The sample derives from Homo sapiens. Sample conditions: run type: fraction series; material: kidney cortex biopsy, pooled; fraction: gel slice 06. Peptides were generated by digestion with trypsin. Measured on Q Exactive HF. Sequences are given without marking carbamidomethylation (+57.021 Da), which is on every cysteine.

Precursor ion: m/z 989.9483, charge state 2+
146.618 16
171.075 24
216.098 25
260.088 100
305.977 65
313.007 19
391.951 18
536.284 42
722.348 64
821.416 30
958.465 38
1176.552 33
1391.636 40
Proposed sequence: DGSINTSQSMHVGEFNQK (confidence 0.90)
Chemical formula: C81H127N25O31S
Calculated mass: 1977.8851 Da
Explained intensity: 65%
Bonds covered: 6 of 17
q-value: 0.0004
Organism: Homo sapiens
Precursor neutral mass: 1977.882 Da
Matched peaks: y4 536.284 | y6 722.348 | y7 821.416 | y10 1176.552 | y12 1391.636 | b3 260.088 | int NT 216.098